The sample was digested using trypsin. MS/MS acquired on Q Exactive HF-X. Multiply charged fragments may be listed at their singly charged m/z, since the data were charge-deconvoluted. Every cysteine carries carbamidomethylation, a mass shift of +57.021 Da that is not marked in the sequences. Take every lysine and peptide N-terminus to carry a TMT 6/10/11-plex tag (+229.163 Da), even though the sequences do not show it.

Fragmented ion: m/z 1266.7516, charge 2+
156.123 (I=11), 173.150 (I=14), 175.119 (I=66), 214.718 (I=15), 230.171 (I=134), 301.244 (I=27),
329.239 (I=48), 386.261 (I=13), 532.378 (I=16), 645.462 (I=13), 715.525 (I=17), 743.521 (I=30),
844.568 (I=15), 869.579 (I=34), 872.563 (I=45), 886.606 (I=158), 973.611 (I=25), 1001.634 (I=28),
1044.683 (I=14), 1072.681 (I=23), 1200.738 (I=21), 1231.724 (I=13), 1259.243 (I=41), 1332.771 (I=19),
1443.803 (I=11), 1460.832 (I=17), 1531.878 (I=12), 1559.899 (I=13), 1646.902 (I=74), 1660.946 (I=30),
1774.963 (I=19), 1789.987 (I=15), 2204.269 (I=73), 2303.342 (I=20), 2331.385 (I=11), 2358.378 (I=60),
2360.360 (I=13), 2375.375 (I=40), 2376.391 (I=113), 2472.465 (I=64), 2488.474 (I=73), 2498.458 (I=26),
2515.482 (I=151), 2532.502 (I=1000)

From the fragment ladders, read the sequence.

The precursor ion at m/z 1266.7516 carries charge 2+, so its neutral mass is 2531.489 Da.

Reading from the C-terminal end, the y series starts at water plus a proton (19.018):
y1 175.119: +156.101 = R
y2 532.378: +357.259 = K(+229.16)
y3 645.462: +113.084 = L/I
y5 886.606: +241.144 = a gap (could be L/I + Q, in either order)
y6 1001.634: +115.028 = D
y8 1231.724: +230.090 = a gap (could be E + T, or M + V, in either order)
y9 1332.771: +101.047 = T
y10 1460.832: +128.061 = Q
y11 1559.899: +99.067 = V
y12 1660.946: +101.047 = T
y13 1789.987: +129.041 = E
y15 2204.269: +414.282 = a gap (could be G + K(+229.16), in either order)
End of the y ladder to MH+: 328.23 = V with the terminal +229.16

b ladder from the N-terminus, baseline proton = 1.007:
b1 329.239: +328.232 = V with the terminal +229.16
b2 386.261: +57.022 = G
b3 743.521: +357.260 = K(+229.16)
b4 872.563: +129.042 = E
b5 973.611: +101.048 = T
b6 1072.681: +99.070 = V
b7 1200.738: +128.057 = Q
b ion 1531.878: +331.140 = unidentified residues
b ion 1646.902: +115.024 = D
b ion 1774.963: +128.061 = Q
b ion 2358.378: +583.415 = unidentified residues
End of the b ladder to MH+ - H2O: 156.11 = R

Given the precursor mass, the b ion at 1774.963 and the y ion at 645.462 break bonds that are 113.08 apart: L/I

Reading, N- to C-terminus: VGKETVQT<230.090>DQLLKR (unresolved stretches are given as masses). L stands for leucine or isoleucine, which have the same mass.

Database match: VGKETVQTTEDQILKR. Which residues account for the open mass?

TE accounts for the 230.090 gap (calc. 230.090).
Peptide mass: 2531.489 Da (calculated).

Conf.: 0.99
Fragment ions: 175.119: y1; 532.378: y2; 645.462: y3; 886.606: y5; 1001.634: y6; 1231.724: y8; 1332.771: y9; 1460.832: y10; 1559.899: y11; 1660.946: y12; 1789.987: y13; 2204.269: y15; 329.239: b1; 386.261: b2; 743.521: b3; 872.563: b4; 973.611: b5; 1072.681: b6; 1200.738: b7; 1531.878: b10; 1646.902: b11; 1774.963: b12; 2358.378: b15; 869.579: y5-NH3; 1443.803: y10-NH3; 301.244: a1; 715.525: a3; 844.568: a4; 1044.683: a6; 2532.502: parent; 230.171: cleaved tag